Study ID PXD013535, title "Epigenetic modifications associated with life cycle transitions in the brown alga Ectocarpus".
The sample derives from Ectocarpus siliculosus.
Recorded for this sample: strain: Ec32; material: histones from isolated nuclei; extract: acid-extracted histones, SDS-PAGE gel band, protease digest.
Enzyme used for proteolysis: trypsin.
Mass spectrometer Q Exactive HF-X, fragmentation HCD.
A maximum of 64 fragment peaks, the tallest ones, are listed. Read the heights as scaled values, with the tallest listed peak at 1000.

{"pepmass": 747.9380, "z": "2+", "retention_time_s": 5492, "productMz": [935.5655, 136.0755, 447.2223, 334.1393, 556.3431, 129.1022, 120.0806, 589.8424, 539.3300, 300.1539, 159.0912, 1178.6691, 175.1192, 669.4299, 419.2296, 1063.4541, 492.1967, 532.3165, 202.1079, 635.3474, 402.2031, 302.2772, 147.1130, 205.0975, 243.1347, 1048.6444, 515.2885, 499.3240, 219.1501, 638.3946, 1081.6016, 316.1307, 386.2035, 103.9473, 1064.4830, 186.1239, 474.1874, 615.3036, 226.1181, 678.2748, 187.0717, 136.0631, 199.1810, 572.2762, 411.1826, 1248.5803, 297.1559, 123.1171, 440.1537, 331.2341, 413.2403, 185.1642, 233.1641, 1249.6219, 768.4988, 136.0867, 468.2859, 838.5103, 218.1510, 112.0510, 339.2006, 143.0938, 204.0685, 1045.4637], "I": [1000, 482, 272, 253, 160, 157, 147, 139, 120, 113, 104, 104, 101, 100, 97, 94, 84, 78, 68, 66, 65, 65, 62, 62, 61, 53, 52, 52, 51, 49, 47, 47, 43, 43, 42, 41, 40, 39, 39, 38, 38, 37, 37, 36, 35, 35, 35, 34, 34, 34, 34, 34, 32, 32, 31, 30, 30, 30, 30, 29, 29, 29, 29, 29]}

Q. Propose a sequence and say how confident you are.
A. FGELIPSLVPIPGR
Confidence: 99%

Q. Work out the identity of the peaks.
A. F immonium 120.08, y1 175.12, b2 205.10, int GEL 300.15, b3-H2O 316.13, b3 334.14, int GELI 413.24, a4 419.23, b4 447.22, y9^2 468.29, y5 539.33, y6 638.39, y8 838.51, y9 935.57, y10 1048.64

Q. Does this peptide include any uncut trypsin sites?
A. None.